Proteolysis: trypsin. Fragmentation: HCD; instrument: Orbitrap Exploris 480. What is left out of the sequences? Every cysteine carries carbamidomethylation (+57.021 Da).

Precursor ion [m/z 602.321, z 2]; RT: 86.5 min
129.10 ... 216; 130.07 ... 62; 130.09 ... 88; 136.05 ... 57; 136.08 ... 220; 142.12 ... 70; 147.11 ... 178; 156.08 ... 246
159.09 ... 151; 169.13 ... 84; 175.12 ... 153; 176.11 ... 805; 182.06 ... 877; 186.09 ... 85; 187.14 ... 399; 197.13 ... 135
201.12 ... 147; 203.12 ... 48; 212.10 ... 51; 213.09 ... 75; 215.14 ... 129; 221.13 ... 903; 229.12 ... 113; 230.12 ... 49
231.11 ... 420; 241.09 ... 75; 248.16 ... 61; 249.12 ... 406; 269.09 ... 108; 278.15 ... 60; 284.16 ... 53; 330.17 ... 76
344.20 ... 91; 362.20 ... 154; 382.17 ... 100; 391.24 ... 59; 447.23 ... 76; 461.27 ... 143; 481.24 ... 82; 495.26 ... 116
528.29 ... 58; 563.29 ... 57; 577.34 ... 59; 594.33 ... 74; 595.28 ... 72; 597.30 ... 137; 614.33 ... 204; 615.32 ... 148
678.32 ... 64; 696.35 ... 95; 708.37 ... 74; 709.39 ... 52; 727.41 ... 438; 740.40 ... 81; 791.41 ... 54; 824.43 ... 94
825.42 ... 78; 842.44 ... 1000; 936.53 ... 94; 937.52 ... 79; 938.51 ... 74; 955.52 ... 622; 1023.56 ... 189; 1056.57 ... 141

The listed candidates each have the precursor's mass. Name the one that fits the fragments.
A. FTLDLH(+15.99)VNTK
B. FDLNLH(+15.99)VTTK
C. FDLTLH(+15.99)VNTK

It's A: FTLDLH(+15.99)VNTK. For the b and y ions, the match counts are 10 for A, 3 for B and 8 for C.

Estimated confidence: probable, 90%
Fragment matches:
y1-H2O+	129.10
y1-NH3+	130.09
y1+	147.11
int TL-CO	187.14
int TL-H2O	197.13
int LD-CO	201.12
int TL	215.14
a2+	221.13
int LD	229.12
b2-H2O+	231.11
y2+	248.16
b2+	249.12
int TLD	330.17
b3-H2O+	344.20
b3+	362.20
int DLH(+15.99)	382.17
y4+	461.27
int DLH(+15.99)V	481.24
int LDLH(+15.99)	495.26
y5-NH3+	597.30
y5+	614.33
y6+	727.41
b7-H2O+	824.43
b7+	842.44
y8-H2O+	937.52
y8+	955.52
y9+	1056.57